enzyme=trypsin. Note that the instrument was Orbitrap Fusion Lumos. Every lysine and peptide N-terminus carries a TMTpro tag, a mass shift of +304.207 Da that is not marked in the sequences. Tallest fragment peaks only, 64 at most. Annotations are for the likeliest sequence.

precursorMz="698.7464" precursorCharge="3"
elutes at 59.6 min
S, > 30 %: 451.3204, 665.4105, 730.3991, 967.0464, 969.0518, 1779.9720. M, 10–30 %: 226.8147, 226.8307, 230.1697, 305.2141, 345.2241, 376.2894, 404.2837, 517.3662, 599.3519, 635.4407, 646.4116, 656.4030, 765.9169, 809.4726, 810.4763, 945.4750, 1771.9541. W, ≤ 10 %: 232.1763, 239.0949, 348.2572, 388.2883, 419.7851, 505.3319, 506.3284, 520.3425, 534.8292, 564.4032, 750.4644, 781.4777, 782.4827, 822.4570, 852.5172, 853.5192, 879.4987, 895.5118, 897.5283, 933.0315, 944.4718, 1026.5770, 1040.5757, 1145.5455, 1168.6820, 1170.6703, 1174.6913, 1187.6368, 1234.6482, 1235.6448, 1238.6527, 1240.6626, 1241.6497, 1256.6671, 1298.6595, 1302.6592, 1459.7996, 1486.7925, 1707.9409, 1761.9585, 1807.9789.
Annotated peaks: 305.2141 whole tag, 419.7851 b2^2, 451.3204 y1, 534.8292 b4^2, 564.4032 y2, 599.3519 b5^2, 635.4407 y3, 730.3991 b7^2, 750.4644 y4, 765.9169 b8^2, 822.4570 b9^2, 897.5283 y5, 1026.5770 y6, 1238.6527 y8-H2O, 1256.6671 y8, 1459.7996 b7
Possible peptides: {"TKTEEFDAIK": 0.99}
Modifications: only the fixed ones
Formula: C76[13C]21H159N15[15N]6O28
Monoisotopic mass: 2093.2190 Da
Error: -0.8 ppm
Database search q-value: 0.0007
Neutral mass: 2093.217 Da
Residues the ladder does not order: T1-K2, T3-E4